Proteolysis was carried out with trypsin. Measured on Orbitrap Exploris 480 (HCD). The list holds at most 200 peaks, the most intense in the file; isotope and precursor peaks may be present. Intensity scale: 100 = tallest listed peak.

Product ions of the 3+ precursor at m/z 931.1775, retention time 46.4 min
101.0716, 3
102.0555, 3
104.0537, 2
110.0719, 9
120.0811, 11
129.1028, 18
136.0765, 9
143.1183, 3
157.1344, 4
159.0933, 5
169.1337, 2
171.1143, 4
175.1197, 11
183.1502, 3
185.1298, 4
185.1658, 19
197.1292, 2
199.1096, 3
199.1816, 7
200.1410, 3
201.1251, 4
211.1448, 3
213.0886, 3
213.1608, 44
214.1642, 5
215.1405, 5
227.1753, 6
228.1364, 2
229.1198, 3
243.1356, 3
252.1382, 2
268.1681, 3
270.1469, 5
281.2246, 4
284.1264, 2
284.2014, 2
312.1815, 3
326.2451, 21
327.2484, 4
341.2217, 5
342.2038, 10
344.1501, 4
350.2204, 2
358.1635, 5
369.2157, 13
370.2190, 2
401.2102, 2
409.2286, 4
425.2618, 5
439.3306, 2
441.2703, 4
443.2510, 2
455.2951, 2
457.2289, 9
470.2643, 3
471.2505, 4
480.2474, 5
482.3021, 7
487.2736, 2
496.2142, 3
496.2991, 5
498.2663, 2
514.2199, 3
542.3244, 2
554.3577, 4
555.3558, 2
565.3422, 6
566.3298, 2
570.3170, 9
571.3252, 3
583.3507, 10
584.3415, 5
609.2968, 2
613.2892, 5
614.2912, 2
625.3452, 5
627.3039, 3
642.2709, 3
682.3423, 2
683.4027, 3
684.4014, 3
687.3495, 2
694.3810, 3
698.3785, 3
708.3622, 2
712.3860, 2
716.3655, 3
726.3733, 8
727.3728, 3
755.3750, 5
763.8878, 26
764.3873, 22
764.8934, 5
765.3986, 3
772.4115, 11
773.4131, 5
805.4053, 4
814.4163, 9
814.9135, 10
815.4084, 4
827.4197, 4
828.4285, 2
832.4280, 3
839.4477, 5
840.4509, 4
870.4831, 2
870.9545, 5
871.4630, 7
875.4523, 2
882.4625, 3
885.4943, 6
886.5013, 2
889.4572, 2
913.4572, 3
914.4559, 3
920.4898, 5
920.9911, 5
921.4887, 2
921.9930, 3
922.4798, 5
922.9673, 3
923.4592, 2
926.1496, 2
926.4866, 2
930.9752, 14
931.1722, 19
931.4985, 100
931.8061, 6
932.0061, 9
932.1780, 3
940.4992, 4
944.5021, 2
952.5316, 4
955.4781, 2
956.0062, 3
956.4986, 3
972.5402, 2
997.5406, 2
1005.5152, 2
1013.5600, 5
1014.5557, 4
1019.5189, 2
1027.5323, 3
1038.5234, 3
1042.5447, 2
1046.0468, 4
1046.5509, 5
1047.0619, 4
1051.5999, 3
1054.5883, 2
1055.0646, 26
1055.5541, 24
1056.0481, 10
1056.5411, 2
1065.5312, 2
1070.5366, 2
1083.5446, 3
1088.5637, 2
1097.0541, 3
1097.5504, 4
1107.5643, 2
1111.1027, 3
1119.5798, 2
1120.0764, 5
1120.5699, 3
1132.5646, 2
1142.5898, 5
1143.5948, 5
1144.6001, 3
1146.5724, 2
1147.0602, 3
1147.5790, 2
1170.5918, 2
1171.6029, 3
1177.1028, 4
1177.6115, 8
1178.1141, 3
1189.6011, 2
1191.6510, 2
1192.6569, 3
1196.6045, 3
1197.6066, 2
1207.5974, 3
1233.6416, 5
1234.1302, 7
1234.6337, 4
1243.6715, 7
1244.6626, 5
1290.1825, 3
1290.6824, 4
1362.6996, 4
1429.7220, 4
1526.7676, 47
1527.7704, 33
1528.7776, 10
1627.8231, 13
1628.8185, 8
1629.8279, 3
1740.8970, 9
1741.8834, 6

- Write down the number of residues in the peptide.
  Peptide length = 25 residues.

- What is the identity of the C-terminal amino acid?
  R = arginine.

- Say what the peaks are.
  101.0716: imm Q
102.0555: imm E
110.0719: imm H
120.0811: imm F
143.1183: int(AV-CO)
157.1344: int(AL-CO)
171.1143: int(AV)
175.1197: y1+
185.1298: int(AL)
185.1658: a2+
197.1292: int(LT-H2O)
199.1096: int(PT)
199.1816: int(LI-CO)
201.1251: int(LD-CO)
213.1608: b2+
214.1642: b2+ isotope
215.1405: int(LT)
227.1753: int(LI)
229.1198: int(LD)
270.1469: int(PTA)
284.1264: int(PGE)
312.1815: y2+
326.2451: b3+
327.2484: b3+ isotope
342.2038: int(ILD)
358.1635: int(LDE)
369.2157: int(PTAV)
370.2190: int(PTAV) isotope
425.2618: y3+
439.3306: b4+
443.2510: y7++
471.2505: int(ILDE)
482.3021: int(PTAVL)
496.2991: y4+
514.2199: int(PGETE)
554.3577: b5+
555.3558: b5+ isotope
583.3507: int(PTAVLT)
625.3452: y5+
683.4027: b6+
755.3750: y6-NH3+
763.8878: y13++
764.3873: y13++ isotope
764.8934: y13++ 2nd isotope
765.3986: y13++ 3rd isotope
772.4115: y6+
773.4131: y6+ isotope
805.4053: y14-H2O++
814.4163: y14++
814.9135: y14++ isotope
815.4084: y14++ 2nd isotope
870.9545: y15++
871.4630: y15++ isotope
885.4943: y7+
886.5013: y7+ isotope
920.4898: y16++
920.9911: y16++ isotope
921.4887: y16++ 2nd isotope
921.9930: y16++ 3rd isotope
931.1722: precursor+++
952.5316: b9+
956.0062: y17++
997.5406: y18-H2O++
1013.5600: y8+
1014.5557: y8+ isotope
1046.0468: y19-H2O++
1046.5509: y19-H2O++ isotope
1047.0619: y19-H2O++ 2nd isotope
1051.5999: b10+
1055.0646: y19++
1119.5798: y20++
1120.0764: y20++ isotope
1120.5699: y20++ 2nd isotope
1142.5898: y9+
1143.5948: y9+ isotope
1144.6001: y9+ 2nd isotope
1177.1028: y21++
1177.6115: y21++ isotope
1178.1141: y21++ 2nd isotope
1233.6416: y22++
1243.6715: y10+
1290.1825: y23++
1290.6824: y23++ isotope
1429.7220: y12+
1526.7676: y13+
1527.7704: y13+ isotope
1528.7776: y13+ 2nd isotope
1627.8231: y14+
1628.8185: y14+ isotope
1629.8279: y14+ 2nd isotope
1740.8970: y15+

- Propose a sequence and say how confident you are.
  VLILDEPTAVLTPGETEQLFEALHR (very high, 99%)

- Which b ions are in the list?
  b2, b3, b4, b5, b6, b9 and b10.